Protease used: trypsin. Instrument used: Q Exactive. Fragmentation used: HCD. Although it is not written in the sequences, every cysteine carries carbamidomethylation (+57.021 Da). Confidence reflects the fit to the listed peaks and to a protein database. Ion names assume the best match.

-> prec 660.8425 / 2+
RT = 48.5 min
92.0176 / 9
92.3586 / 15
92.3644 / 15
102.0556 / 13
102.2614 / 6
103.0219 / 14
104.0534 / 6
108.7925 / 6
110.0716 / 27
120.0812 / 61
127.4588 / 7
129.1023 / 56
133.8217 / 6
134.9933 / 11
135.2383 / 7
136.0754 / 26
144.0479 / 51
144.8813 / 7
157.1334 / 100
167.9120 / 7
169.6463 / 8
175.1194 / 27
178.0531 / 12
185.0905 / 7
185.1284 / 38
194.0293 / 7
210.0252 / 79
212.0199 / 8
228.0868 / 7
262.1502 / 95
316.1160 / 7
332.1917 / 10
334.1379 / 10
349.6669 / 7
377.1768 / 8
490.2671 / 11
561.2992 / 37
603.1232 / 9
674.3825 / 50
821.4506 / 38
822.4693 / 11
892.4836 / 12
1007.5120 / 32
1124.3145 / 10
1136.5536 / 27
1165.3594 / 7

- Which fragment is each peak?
  175.1194 y1 +R, 262.1502 y2 +S, 377.1768 y3 +D, 490.2671 y4 +I, 561.2992 y5 +A, 674.3825 y6 +L, 821.4506 y7 +F, 892.4836 y8 +A, 1007.5120 y9 +D, 1136.5536 y10 +E, 185.1284 b2 +AL, 157.1334 a2, 316.1160 internal EDA, 334.1379 internal DAF, 102.0556 imm. E, 120.0812 imm. F

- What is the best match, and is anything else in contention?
  - ALEDAFLAIDSR, confident, 99%

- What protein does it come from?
  protein-serine/threonine phosphatase (ppm1g, A0ABM3E488), residues 97 to 108; it is shared, with other genes numbering 1.

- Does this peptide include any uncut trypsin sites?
  None.

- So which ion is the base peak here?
  mz=157.1334; ion=a2; description=the first 2 residues (AL), charge 1+, minus CO

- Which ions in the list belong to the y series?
  y1, y2, y3, y4, y5, y6, y7, y8, y9 and y10.